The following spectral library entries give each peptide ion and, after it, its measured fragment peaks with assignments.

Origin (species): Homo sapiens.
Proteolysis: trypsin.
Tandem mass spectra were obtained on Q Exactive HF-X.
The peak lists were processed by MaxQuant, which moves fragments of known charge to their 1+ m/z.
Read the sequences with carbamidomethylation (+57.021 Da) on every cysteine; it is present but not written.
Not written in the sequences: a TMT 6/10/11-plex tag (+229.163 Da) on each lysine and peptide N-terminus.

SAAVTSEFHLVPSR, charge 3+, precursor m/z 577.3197
101.071		56
102.055		106 = imm. E
110.071		999 = imm. H
112.050		89
115.086		72
120.081		341 = imm. F
175.119		190 = y1
213.260		90
223.155		69 = internal-HL-CO
227.102		75
230.096		71
230.170		344 = intact tag
251.150		121 = internal-HL
257.139		60 = internal-FH-CO
258.091		51
285.135		118 = internal-FH
332.207		76
342.177		207 = y3-NH3
350.218		64 = internal-HLV
374.713		65
376.275		250
386.260		181
388.239		98 = b2
398.218		58 = internal-FHL
426.263		49
440.261		90 = y4-H2O
455.318		72
458.272		456 = y4
459.276		518 = b3
473.329		227
475.344		145
526.392		70
554.387		105
558.345		379 = b4
571.356		702 = y5
588.428		75
641.382		64 = b5-H2O
659.393		240 = b5
708.415		562 = y6
710.403		48
717.400		375
717.471		102
728.415		204 = b6-H2O
736.418		58
746.424		157 = b6
766.429		156
780.481		84
847.474		105 = a7
855.483		152 = y7
857.456		107 = b7-H2O
875.467		438 = b7
994.542		60 = a8
1022.536		266 = b8
1071.556		70 = y9
1074.602		70
1131.600		52 = a9
1159.594		135 = b9
1172.606		67 = y10
1183.670		71
1211.663		70
1729.940		93 = p
1765.041		56
1991.137		107
2157.215		69
Conf.: 99%